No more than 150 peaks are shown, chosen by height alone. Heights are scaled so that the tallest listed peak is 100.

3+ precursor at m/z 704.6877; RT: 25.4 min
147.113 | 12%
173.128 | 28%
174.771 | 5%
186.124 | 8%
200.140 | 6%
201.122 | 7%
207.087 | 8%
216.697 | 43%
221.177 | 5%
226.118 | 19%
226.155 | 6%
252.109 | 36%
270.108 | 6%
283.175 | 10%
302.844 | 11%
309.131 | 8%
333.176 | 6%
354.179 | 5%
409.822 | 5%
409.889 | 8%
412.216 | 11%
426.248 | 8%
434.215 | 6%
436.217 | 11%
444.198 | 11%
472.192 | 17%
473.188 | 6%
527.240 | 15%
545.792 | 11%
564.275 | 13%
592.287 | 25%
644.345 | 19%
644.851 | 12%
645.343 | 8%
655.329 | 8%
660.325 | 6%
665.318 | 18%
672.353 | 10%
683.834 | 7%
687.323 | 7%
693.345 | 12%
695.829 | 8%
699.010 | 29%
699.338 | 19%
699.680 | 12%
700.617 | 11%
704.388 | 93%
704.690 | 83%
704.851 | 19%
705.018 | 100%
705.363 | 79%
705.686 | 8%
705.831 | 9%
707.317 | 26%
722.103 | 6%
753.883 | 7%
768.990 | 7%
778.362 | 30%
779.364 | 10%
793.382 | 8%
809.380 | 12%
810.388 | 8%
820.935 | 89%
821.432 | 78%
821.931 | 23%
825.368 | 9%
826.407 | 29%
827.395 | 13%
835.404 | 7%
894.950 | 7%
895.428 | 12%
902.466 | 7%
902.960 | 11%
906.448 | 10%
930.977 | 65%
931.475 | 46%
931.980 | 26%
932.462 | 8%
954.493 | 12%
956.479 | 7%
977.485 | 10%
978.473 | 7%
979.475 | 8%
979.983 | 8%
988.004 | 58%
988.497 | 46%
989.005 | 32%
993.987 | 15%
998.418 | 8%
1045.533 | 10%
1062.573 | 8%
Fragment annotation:
y4 426.248
y10 1062.573
y12^2+ +PQ 644.345
y15^2+ +PQQ 820.935
y16^2+ +Y 902.466
y17^2+ +G 930.977
y18^2+ +N 988.004
b2 +HN 252.109
b3 +G 309.131
b4 +Y 472.192
b7 +PQQ 825.368
y10-17 1045.533
y18-17^2+ 979.475
b15-17^2+ 835.404
a4 444.198
prec-17^3+ 699.010
prec^3+ 704.690
PQQ internal 354.179
y12^2+ iso1 644.851
y15^2+ iso1 821.432
y15^2+ iso2 821.931
y16^2+ iso1 902.960
y17^2+ iso1 931.475
y17^2+ iso2 931.980
y18-17^2+ iso1 979.983
y18^2+ iso1 988.497
y18^2+ iso2 989.005
Top hit: HNGYPQQPQPSPAQRPGPR
ID confidence: highly likely
Formula: C91H138N32O27 | Bonds covered: 7 of 18 | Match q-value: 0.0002 | Protein's organism: Mus musculus | Precursor neutral mass: 2111.041 Da | Order not fixed by the main ion series: P5-Q7, P8-Q9, P10-R15, P16-R19

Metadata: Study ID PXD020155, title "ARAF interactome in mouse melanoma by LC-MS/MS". Sampled organism(s): Mus musculus. Sample details: strain: NRAS-mutated mouse melanoma cells; material: cultured melanoma cells; medium: HAM F-12 with 10% fetal bovine serum; extract: anti-ARAF immunoprecipitation, on-bead tryptic digest. Digestion: trypsin. Recorded with HCD fragmentation (instrument: Q Exactive HF-X).